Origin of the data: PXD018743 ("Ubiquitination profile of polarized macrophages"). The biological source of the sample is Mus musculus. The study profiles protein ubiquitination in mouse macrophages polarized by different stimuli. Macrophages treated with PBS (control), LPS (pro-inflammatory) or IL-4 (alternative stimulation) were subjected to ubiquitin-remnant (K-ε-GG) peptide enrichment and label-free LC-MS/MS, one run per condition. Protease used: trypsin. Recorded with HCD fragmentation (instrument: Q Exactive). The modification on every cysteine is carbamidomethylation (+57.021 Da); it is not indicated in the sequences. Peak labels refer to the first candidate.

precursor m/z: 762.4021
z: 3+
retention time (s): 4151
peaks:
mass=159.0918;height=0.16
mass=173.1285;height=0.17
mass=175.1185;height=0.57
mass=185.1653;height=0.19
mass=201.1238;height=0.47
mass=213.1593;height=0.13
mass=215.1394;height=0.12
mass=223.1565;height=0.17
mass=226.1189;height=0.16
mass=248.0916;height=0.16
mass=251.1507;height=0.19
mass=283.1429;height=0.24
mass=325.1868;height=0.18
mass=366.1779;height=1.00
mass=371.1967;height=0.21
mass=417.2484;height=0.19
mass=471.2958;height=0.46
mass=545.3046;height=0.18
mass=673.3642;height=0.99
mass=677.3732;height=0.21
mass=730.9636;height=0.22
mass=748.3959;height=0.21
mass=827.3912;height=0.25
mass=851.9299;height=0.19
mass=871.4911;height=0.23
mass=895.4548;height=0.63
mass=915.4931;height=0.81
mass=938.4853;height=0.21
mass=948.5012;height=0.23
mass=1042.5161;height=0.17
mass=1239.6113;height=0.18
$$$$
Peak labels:
- y1, 175.12
- y3, 417.25
- y4, 545.30
- y5, 673.36
- y6, 915.49
- b3, 366.18
- b8, 895.45
- b9, 1042.52
- y13-NH3^2+, 851.93
- b7-H2O, 748.40
- b11-H2O, 1239.61
- a2, 201.12
- internal LH-CO, 223.16
- internal LH, 251.15
Best hit: DLHISTVEFTNLK[+114.0429]QQLER
How sure: 0.90
Alternative assignments: nothing close
Mods: a diglycine remnant of ubiquitin on K13 | Monoisotopic mass: 2284.1812 Da | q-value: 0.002 | Taxon: Mus musculus | Stretches of unproven order: D1-H3, I4-E8, T10-L12, L16-E17